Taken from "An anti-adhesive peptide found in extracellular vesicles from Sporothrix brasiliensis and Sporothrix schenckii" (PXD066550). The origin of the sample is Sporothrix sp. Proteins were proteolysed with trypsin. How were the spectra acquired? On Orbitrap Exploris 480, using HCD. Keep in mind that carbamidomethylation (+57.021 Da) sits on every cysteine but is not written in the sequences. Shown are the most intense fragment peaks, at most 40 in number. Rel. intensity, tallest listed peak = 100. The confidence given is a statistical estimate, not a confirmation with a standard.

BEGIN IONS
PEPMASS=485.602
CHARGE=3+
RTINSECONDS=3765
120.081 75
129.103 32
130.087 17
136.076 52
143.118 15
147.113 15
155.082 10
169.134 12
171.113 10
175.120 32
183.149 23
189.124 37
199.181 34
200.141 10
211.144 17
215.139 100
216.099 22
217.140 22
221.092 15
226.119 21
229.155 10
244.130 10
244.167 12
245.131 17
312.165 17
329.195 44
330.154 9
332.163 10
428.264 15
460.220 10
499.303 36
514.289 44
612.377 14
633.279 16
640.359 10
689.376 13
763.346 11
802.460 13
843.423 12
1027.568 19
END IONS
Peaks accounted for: 175.120 y1, 329.195 y3, 428.264 y4, 499.303 y5, 612.377 y6, 633.279 b5, 843.423 b7, 312.165 y3-NH3, 120.081 imm(F), 136.076 imm(Y)
Peptide candidates:
  YFHNAPLLAVPGR (prob. 99%)
Chemical formula: C69H103N19O16
Monoisotopic mass: 1453.7830 Da
Bond coverage: 6 of 12
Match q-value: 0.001
From protein: RNA helicase (PRP43, A0ABP0BMV6)